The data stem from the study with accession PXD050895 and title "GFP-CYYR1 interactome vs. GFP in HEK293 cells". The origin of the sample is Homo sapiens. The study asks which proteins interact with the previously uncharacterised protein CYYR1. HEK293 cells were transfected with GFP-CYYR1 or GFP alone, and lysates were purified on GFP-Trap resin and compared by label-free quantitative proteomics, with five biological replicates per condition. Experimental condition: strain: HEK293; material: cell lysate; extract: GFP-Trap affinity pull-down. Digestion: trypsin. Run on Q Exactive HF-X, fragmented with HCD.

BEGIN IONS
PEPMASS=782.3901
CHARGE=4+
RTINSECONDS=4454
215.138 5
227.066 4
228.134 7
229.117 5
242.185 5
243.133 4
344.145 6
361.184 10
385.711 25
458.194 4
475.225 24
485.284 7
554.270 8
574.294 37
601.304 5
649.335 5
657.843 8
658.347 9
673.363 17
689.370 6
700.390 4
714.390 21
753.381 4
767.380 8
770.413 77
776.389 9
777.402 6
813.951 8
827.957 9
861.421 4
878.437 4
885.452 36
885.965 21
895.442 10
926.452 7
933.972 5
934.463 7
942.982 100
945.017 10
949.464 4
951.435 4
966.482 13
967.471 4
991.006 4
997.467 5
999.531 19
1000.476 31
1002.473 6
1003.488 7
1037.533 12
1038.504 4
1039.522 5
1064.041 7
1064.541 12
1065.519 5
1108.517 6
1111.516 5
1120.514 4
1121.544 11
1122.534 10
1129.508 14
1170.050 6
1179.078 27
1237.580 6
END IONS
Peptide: EGVRVNNRFELINIDDLEDDPVVNGER (confident, 99%)
Share of listed intensity explained: 72%; Bonds covered: 13 of 26; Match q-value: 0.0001; Source protein: Ribosome quality control complex subunit TCF25 (TCF25, Q9BQ70); Organism: Homo sapiens; Measured neutral mass: 3125.531 Da; Residues whose order the peaks leave open: E1-E10, N13-I14, G25-R27
Explained peaks: y3 361.184, y4 475.225, y5 574.294, y6 673.363, y7 770.413, y7^2 385.711, y8 885.452, y9 1000.476, y10 1129.508, b10^2 601.304, b11^2 657.843, b12^2 714.390, b14^2 827.957, b16^2 942.982, b17^2 999.531, b18^2 1064.041, b19^2 1121.544, b20^2 1179.078, y4-NH3 458.194, y7-NH3 753.381, y10-H2O 1111.516, b11-NH3^2 649.335, b16-H2O^2 933.972, b16-NH3^2 934.463, b17-NH3^2 991.006, b20-H2O^2 1170.050, internal-EL-CO 215.138, internal-IN 228.134, internal-ID 229.117, internal-EL 243.133, internal-IDD 344.145, b11^2 isotope 658.347, b18^2 isotope 1064.541